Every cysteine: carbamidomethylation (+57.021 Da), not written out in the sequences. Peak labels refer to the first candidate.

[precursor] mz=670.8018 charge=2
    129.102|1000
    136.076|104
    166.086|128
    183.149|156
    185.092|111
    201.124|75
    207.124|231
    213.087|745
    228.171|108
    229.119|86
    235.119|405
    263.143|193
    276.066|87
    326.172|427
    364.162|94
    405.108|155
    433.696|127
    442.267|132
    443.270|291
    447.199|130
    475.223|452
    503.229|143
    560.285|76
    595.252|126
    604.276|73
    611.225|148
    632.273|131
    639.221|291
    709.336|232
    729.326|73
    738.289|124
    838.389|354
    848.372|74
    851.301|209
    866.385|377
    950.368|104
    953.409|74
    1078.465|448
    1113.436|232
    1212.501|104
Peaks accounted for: [(263.143, "y(2) +LM"), (475.223, "y(4) +PD"), (709.336, "y(6) +PH"), (953.409, "y(8) +DE"), (1113.436, "y(9) +C"), (1212.501, "y(10) +V"), (228.171, "b(2) +KV"), (503.229, "b(4) +CD"), (632.273, "b(5) +E"), (729.326, "b(6) +P"), (866.385, "b(7) +H"), (433.696, "b(7)++"), (1078.465, "b(9) +PD"), (848.372, "b(7)-H2O"), (604.276, "a(5)"), (838.389, "a(7)"), (326.172, "int PDL"), (364.162, "int EPH"), (405.108, "int CDE"), (447.199, "int PHPD"), (560.285, "int PHPDL")]
Proposed peptides:
#1 KVCDEPHPDLM: 99%
Modified residues: only the fixed ones
Elemental formula: C56H89N15O19S2
Bonds covered: 8 of 10
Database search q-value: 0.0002
From protein: Replication factor C subunit 2 (rfc-2, O44175)
Residues: 227-237
Protein's organism: Caenorhabditis elegans
Neutral mass: 1339.589 Da
Peptide ends: one end was not made by the enzyme
Order not fixed by the main ion series: P8-D9, L10-M11

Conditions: The biological source of the sample is Caenorhabditis elegans. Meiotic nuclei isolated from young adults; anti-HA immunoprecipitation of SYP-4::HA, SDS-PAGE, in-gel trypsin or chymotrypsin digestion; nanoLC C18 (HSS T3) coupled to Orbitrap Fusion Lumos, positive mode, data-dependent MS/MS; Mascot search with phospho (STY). Sample conditions: strain: syp-4::ha(ie29); gfp::cosa-1(meIs8); genotype: HA-tagged SYP-4, GFP-tagged COSA-1; material: meiotic nuclei from germline; time: young adult (48 hours after L1); medium: peptone-enriched nematode growth medium with E. coli OP50; treatment: bait: anti-HA antibody (SYP-4::HA); extract: anti-HA immunoprecipitation, in-gel digestion. Peptides were generated by digestion with chymotrypsin.